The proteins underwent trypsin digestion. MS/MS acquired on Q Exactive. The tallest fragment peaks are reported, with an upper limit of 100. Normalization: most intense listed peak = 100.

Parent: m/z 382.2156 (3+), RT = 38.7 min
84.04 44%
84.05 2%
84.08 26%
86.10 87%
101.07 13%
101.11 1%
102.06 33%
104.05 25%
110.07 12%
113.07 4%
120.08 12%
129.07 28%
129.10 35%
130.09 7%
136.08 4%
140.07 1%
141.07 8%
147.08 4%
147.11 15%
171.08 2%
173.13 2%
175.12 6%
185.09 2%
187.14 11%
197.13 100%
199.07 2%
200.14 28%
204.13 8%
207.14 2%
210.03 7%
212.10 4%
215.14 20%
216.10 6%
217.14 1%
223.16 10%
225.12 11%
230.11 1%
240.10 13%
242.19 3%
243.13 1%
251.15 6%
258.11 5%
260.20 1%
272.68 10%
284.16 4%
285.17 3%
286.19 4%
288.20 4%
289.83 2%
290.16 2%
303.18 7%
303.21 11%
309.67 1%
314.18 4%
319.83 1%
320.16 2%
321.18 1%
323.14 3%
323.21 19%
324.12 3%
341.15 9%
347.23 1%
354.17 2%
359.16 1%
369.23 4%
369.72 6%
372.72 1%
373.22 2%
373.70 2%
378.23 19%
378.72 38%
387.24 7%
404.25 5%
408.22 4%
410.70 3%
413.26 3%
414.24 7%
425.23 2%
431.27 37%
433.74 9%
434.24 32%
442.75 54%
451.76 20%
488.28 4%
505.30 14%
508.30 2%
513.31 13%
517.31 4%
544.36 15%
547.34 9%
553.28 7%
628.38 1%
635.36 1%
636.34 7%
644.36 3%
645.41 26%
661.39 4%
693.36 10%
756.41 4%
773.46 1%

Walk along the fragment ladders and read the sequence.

The precursor has m/z 382.2156 and charge 3+, which gives a neutral mass of 1143.625 Da.

Take water plus a proton (19.018) as the start and read the y series from the C-terminus:
y1 147.11: +128.09 = K
y2 303.21: +156.10 = R
y3 431.27: +128.06 = Q
y4 544.36: +113.09 = L/I
y5 645.41: +101.05 = T
y6 773.46: +128.05 = Q
MH+ exceeds the last y ion by 371.17, corresponding to an unresolved gap

These singly charged ions give only part of the sequence: <371.17>QTLQRK. L stands for leucine or isoleucine, which have the same mass.

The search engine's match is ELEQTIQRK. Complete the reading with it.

371.17 = ELE (calculated 371.169)
Whole peptide: calculated 1143.625 Da, measured 1143.625.

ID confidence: 99%
Interpreted peaks:
* 86.10 = imm. L/I
* 442.75 = y7-H2O^2
* 84.04 = imm. E-H2O
* 378.72 = y6-NH3^2
* 431.27 = y3
* 129.10 = y1-H2O
* 102.06 = a1
* 84.08 = imm. K-NH3
* 645.41 = y5
* 215.14 = a2
* 451.76 = y7^2
* 323.21 = y5^2
* 378.23 = y6-H2O^2
* 147.11 = y1
* 544.36 = y4
* 101.07 = imm. Q
* 240.10 = int EQ-H2O
* 225.12 = b2-H2O
* 303.21 = y2
* 272.68 = y4^2
* 341.15 = int EQT-H2O
* 387.24 = y6^2
* 414.24 = y3-NH3
* 130.09 = y1-NH3
* 258.11 = int EQ
* 286.19 = y2-NH3
* 212.10 = int QT-H2O
* 285.17 = int QR
* 413.26 = y3-H2O
* 354.17 = b3-H2O
* 508.30 = y8^2
* 101.11 = imm. K
* 773.46 = y6
* 230.11 = int QT
* 628.38 = y5-NH3
* 359.16 = int EQT
* 243.13 = b2